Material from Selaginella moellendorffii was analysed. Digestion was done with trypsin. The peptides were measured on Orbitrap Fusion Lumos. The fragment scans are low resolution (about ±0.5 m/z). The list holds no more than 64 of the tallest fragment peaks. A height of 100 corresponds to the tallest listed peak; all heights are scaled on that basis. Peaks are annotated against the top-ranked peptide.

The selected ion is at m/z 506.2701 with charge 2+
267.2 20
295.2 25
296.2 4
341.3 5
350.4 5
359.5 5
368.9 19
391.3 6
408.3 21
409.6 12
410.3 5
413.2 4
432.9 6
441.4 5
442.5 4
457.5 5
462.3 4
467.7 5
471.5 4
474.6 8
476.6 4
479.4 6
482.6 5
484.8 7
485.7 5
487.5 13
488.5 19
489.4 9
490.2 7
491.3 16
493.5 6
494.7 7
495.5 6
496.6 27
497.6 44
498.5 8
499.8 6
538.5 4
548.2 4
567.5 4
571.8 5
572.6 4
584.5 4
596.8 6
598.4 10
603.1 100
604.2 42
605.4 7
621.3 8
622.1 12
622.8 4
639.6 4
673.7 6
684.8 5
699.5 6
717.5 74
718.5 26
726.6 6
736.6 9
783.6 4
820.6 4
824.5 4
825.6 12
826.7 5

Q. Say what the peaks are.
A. 391.3: y3+, 717.5: y6+, 295.2: b2+, 408.3: b3+, 621.3: b5+, 718.5: b6+, 267.2: a2+, 497.6: prec-H2O++

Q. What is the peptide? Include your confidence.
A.
- FFLVNPM(ox)K 99%

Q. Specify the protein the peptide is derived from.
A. SAC domain-containing protein (SELMODRAFT_173342, D8RQA4), residues 365 to 372 (shared; other genes: 1).

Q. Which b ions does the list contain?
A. b2, b3, b5 and b6.

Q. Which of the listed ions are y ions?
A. y3 and y6.

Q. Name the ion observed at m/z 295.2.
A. Peak at m/z 295.2, assigned b2+: the first 2 residues (FF), charge 1+.